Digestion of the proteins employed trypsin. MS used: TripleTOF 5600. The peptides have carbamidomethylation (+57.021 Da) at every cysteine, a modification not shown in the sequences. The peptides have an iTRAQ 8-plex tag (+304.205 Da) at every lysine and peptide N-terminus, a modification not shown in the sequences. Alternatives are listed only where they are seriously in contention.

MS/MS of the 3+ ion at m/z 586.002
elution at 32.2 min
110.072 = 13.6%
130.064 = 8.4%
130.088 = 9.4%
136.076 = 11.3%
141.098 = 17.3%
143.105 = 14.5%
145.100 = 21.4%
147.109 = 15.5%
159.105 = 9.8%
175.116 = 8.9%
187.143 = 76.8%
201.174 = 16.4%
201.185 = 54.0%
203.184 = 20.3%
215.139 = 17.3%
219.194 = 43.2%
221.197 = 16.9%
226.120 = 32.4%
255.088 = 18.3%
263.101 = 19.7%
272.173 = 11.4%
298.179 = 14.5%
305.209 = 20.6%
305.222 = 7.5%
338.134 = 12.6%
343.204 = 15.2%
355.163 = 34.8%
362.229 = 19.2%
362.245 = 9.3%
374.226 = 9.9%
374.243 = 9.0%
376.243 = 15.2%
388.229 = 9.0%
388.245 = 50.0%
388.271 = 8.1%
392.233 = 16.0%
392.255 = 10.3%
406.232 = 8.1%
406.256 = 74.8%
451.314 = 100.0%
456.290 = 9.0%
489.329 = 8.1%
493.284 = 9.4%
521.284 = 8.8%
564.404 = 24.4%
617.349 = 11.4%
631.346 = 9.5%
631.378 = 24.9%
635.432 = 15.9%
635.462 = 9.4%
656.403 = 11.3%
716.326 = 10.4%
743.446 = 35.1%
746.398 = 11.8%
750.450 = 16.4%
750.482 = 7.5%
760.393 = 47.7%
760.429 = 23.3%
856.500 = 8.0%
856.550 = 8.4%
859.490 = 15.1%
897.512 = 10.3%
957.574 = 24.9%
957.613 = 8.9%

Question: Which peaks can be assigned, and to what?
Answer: 355.16 is int. PQE | 406.26 is b1 | 451.31 is y1 | 564.40 is y2 | 631.38 is b3 | 635.43 is y3 | 716.33 is int. PQEVFD | 760.43 is b4 | 859.49 is b5

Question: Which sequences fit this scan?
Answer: TPQEVFDALK - high

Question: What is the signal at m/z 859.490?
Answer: m/z 859.490 is assigned as b5, that is, the first 5 residues (TPQEV), charge 1+.

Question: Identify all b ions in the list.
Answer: b1, b3, b4 and b5.